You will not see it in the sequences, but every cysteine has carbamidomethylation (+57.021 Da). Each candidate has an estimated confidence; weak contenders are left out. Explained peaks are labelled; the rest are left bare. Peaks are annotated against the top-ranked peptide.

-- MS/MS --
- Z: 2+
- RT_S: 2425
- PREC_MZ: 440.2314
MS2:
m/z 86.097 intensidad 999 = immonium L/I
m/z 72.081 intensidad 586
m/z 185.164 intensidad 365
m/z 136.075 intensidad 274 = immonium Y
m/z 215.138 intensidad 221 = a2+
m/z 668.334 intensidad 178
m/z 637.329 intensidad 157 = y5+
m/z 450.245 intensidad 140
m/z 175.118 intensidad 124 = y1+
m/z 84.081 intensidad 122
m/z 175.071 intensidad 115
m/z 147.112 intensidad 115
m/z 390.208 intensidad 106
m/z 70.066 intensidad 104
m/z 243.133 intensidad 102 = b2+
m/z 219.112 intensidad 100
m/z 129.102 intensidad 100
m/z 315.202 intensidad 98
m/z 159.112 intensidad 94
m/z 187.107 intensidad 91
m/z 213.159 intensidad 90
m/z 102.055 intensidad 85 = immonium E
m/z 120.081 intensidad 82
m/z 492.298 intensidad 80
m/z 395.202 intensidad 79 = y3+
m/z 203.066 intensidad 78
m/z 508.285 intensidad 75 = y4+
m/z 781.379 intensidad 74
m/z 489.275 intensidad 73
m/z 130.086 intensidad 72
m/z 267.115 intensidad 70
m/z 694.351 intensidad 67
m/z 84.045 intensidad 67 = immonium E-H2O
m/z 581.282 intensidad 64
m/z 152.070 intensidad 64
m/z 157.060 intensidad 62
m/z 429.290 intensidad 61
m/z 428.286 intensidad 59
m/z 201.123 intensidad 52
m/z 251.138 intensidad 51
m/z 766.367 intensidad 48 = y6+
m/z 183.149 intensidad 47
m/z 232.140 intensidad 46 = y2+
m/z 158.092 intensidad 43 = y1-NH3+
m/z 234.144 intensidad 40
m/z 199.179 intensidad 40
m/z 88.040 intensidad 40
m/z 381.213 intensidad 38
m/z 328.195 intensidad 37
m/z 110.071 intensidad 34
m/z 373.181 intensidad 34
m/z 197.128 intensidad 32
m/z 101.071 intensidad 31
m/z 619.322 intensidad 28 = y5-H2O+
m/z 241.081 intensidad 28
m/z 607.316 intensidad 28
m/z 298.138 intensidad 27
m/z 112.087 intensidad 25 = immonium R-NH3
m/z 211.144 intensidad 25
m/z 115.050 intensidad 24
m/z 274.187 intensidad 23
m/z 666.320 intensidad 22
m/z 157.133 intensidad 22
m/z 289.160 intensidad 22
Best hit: LEEIYGR (99%)
Mods: none
Monoisotopic mass: 878.4498 Da
Mass error: -1.7 ppm
Matched intensity: 37%

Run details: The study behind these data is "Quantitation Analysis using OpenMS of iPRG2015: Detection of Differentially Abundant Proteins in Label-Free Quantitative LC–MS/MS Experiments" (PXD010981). The specimen is from Saccharomyces cerevisiae. Sample details: strain: S288c (ATCC 204508); material: tryptic digest of whole cells with spiked-in protein digests; spike-in mixture: sample 1. Digest: trypsin. These are HCD spectra acquired on Q Exactive.